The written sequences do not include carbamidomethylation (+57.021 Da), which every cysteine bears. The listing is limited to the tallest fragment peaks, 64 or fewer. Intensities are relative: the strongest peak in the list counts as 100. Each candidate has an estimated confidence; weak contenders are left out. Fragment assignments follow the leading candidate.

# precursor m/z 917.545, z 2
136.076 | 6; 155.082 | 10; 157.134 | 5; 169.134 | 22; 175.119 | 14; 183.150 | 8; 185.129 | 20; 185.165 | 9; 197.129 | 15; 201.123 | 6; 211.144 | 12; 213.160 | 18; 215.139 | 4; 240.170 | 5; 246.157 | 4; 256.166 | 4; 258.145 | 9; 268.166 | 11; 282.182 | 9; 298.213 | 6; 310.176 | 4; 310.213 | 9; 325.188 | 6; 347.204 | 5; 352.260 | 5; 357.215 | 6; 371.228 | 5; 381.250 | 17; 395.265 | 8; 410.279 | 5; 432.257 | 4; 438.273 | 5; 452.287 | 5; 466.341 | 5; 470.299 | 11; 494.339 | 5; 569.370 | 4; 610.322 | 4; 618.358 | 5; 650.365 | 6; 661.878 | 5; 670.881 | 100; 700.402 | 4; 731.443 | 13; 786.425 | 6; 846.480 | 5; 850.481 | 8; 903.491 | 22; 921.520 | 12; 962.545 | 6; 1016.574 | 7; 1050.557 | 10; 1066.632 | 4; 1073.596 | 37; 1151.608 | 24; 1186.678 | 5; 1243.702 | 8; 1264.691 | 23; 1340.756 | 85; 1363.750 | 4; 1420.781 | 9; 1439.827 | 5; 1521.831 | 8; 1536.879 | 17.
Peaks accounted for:
y(1) +R 175.119
y(2) +A 246.157
y(3) +T 347.204
y(6) +TAV 618.358
y(7) +L 731.443
y(9) +GD 903.491
y(10) +L 1016.574
y(11) +G 1073.596
y(12) +I 1186.678
y(13) +G 1243.702
y(14) +P 1340.756
y(14)²⁺ 670.881
y(15) +V 1439.827
y(16) +P 1536.879
b(2) +LA 185.129
b(3) +L 298.213
b(4) +P 395.265
b(5) +V 494.339
y(14)-H2O²⁺ 661.878
a(2) 157.134
a(5) 466.341
int. PG 155.082
int. PV-CO 169.134
int. LP-CO 183.150
int. PV 197.129
int. VT 201.123
int. LP 211.144
int. LT 215.139
int. PGI 268.166
int. ALP 282.182
int. LPV 310.213
int. PGIG 325.188
int. ALPV 381.250
int. PGIGL 438.273
First choice: LALPVPGIGLGDLTAVTAR - 99%
PTMs: none
Calculated monoisotopic mass: 1833.0724 Da
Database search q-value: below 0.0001
Protein: ATP/GTP-binding protein (FRAAL2322, Q0RNB8)
Residues: 504-522
Stretches of unproven order: L1-A2, G11-D12, T14-V16

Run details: This sample is of Frankia alni ACN14a origin. Experimental condition: strain: ACN14a. Protein cleavage by trypsin. Analysis was carried out on Q Exactive.